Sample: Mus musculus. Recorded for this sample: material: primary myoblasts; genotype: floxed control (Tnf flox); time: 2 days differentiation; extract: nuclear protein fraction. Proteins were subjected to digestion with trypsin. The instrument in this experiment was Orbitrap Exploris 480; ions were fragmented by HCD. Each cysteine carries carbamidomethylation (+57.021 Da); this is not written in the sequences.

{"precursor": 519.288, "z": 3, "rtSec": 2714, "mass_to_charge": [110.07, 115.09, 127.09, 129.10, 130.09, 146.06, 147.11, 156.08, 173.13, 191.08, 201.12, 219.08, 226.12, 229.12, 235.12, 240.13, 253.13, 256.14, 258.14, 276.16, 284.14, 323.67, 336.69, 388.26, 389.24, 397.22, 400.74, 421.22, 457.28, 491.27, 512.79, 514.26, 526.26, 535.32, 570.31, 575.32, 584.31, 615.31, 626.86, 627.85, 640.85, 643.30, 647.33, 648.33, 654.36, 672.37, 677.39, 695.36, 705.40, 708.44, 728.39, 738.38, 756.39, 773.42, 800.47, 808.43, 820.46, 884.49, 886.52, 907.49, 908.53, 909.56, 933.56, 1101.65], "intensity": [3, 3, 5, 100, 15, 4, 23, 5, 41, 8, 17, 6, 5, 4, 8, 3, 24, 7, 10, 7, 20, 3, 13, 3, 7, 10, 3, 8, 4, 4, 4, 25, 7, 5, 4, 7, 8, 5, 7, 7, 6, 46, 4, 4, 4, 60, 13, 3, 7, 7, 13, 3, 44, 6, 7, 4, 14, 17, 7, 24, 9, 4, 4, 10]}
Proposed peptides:
1) RELDELKPWIEK: 99%
Modifications: none; Formula: C71H114N18O21; Monoisotopic mass: 1554.8406 Da; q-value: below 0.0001; From protein: U4/U6 small nuclear ribonucleoprotein Prp3 (Prpf3, Q922U1); Species: Mus musculus; Neutral mass: 1554.842 Da; Order not fixed by the main ion series: R1-D4
Fragment matches: y1-H2O (129.10), y1-NH3 (130.09), y1 (147.11), LD-CO internal (201.12), LD internal (229.12), PW-CO internal (256.14), y2-H2O (258.14), y2 (276.16), PW internal (284.14), y5 2+ (336.69), y3 (389.24), PWI internal (397.22), y6 2+ (400.74), y7 2+ (457.28), b8 2+ (491.27), y8-H2O 2+ (512.79), b4 (514.26), y9-H2O 2+ (570.31), y4 (575.32), b9 2+ (584.31), a5 (615.31), y10-H2O 2+ (626.86), b10 2+ (640.85), b5 (643.30), y5-H2O (654.36), y5 (672.37), a6 (728.39), b6-H2O (738.38), b6 (756.39), y6 (800.47), b7 (884.49)
Another precursor seems to contribute: MSDGLFLQK (2+, m/z 519.77): b2 (219.08), y3 (388.26), y4 (535.32), y7 (820.46), y8 (907.49)